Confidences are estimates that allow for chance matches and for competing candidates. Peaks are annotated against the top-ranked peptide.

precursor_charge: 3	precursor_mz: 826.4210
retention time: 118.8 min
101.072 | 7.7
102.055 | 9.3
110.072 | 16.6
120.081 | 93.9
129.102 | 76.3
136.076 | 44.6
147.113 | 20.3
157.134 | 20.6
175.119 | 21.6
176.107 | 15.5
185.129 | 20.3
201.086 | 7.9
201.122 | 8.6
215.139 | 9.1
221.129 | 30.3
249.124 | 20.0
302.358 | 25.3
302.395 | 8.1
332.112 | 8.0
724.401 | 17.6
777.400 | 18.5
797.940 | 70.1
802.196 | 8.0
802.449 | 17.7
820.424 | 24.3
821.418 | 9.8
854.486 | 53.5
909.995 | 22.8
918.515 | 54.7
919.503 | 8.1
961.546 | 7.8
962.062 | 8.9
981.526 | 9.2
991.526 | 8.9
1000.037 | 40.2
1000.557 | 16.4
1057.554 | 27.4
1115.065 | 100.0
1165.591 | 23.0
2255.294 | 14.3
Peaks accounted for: 175.119: y1 +R; 724.401: y13(2+); 797.940: y14(2+) +F; 854.486: y15(2+) +L; 918.515: y16(2+) +Q; 1000.037: y17(2+) +Y; 1057.554: y18(2+) +D; 1115.065: y19(2+) +D; 1165.591: y20(2+) +T; 777.400: y20(3+); 249.124: b2 +FT; 909.995: y16-NH3(2+); 991.526: y17-NH3(2+); 221.129: a2; 820.424: precursor-H2O(3+); 332.112: int. TDD; 101.072: Q immonium; 102.055: E immonium; 120.081: F immonium; 136.076: Y immonium
Candidates:
1. FTDDYQLFEELGKGAFSVVRR | strong, 90%
PTMs: none
Formula: C113H169N29O34
Theoretical neutral mass: 2476.2387 Da
Error: +1.0 ppm
Share of listed intensity explained: 68%
From protein: Calcium/calmodulin-dependent protein kinase type II subunit gamma (CAMK2G, Q13555)
Taxon: Homo sapiens
Observed mass: 2476.241 Da

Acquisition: The sample derives from Homo sapiens. Sample conditions: material: cultured breast cancer cells. Cleavage enzyme: trypsin. Fragmentation type: HCD.